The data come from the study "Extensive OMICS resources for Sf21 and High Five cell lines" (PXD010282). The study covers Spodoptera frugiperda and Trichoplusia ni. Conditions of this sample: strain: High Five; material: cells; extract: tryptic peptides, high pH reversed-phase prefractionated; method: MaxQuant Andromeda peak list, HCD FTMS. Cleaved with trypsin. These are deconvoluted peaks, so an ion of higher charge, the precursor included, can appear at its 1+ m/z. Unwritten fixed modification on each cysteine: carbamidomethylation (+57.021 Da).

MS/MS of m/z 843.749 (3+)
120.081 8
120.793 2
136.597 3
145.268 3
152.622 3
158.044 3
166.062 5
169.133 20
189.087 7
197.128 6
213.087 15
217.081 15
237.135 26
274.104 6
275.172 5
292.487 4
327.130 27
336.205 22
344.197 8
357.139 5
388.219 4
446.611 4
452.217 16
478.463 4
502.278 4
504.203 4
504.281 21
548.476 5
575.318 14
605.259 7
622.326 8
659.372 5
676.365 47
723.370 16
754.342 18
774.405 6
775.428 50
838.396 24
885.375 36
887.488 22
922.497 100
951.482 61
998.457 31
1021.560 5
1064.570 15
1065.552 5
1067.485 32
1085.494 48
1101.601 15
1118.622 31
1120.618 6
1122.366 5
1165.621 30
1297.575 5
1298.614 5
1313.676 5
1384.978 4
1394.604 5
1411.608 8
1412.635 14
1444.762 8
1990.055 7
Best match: VHVSTN(+0.98)DMLSPDNPVFVTATQQK [strong]
PTMs: deamidation on N6 | Elemental formula: C109H173N29O38S | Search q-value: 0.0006 | Species: Trichoplusia ni | Precursor neutral mass: 2528.225 Da | Stretches of unproven order: V1-H2, S4-D7, P11-D12, T20-Q21, Q22-K23
What each peak is:
ion	m/z
y_2	275.172
y_4	504.281
y_5	575.318
y_6	676.365
y_7	775.428
y_7²⁺	388.219
y_8	922.497
y_9	1021.560
y_10	1118.622
y_13	1444.762
b_2	237.135
b_3	336.205
b_7	754.342
b_8	885.375
b_9	998.457
b_10	1085.494
b_12	1297.575
b_13	1411.608
y_9-H2O²⁺	502.278
y_10-NH3	1101.601
b_10-H2O	1067.485
b_13-NH3	1394.604
int PV-CO	169.133
int ST	189.087
int PV	197.128
int PD	213.087
int TN(+0.98)	217.081
int PDN	327.130
int PVF	344.197
Imm-F	120.081